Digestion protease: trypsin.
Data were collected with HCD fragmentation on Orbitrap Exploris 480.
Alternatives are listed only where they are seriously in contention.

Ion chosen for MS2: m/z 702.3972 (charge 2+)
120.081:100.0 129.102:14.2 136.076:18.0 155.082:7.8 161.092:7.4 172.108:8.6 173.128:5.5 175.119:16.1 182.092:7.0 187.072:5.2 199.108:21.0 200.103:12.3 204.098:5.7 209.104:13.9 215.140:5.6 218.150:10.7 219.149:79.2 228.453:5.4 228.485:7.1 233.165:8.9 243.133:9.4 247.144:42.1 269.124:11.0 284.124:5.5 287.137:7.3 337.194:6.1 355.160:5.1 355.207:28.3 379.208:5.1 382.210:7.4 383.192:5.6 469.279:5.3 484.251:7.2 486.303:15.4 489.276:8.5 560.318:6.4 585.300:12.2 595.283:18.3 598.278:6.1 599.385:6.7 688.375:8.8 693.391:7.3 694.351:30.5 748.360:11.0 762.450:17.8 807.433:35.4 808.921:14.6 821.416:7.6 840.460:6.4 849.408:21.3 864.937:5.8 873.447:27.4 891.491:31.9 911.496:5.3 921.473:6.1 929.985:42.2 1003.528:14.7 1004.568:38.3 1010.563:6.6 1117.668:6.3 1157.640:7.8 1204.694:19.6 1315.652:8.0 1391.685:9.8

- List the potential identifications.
  QASIIEYLPTLR
Posterior probability: 99%

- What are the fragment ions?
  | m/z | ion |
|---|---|
| 1004.568 | y8 |
| 891.491 | y7 |
| 1204.694 | y10 |
| 136.076 | Imm-Y |
| 762.450 | y6 |
| 175.119 | y1 |
| 486.303 | y4 |
| 200.103 | b2 |
| 269.124 | b3-H2O |
| 172.108 | a2 |
| 382.210 | b4-H2O |
| 693.391 | parent-H2O^2+ |
| 287.137 | b3 |
| 182.092 | b2-H2O |
| 599.385 | y5 |
| 1117.668 | y9 |
| 383.192 | b4-NH3 |
| 469.279 | y4-NH3 |
Likely co-fragmented peptide: VFLENVIRDAVTYTEHAK, 3+, precursor 702.37. Ions: y2 218.150, b2 247.144, y3 355.207, y4 484.251, y5 585.300, y6 748.360, y7 849.408